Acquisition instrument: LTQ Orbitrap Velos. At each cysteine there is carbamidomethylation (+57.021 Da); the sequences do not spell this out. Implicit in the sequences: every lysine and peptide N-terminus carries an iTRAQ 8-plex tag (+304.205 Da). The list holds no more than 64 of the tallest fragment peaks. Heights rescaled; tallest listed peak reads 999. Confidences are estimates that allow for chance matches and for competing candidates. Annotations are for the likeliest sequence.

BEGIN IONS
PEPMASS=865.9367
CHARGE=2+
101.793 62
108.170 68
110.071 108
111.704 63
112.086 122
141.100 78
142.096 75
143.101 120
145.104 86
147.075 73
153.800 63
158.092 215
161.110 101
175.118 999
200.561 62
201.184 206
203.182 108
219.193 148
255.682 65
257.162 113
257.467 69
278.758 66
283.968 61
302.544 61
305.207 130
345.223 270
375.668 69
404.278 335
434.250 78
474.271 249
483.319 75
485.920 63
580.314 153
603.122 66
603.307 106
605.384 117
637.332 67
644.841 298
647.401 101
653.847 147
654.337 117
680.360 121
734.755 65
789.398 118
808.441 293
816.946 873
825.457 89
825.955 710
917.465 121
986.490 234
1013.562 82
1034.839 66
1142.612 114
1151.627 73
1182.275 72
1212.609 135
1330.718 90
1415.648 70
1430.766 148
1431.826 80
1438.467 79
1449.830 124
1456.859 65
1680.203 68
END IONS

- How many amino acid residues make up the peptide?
  12 amino acid residues.

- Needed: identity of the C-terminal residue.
  Arginine, written R.

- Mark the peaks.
  175.118 [y(1)], 345.223 [y(3)], 474.271 [y(4)], 603.307 [y(5)], 789.398 [y(7)], 917.465 [y(8)], 404.278 [b(1)], 647.401 [b(3)], 158.092 [y(1)-17], 257.162 [y(2)-17], 986.490 [y(9)-98], 580.314 [b(8)-98(2+)], 644.841 [b(9)-98(2+)], 680.360 [b(10)-98(2+)], 816.946 [p-98(2+)], 112.086 [imm R-17], 305.207 [tag ion]

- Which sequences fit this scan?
  VSRS[Phospho]QSVEEAVR
Confidence in the match: high, 95%

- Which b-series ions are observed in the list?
  b1 and b3.

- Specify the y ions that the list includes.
  y1, y3, y4, y5, y7 and y8.

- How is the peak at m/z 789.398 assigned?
  The ion observed at m/z 789.398 is y(7). It represents the last 7 residues (SVEEAVR), charge 1+.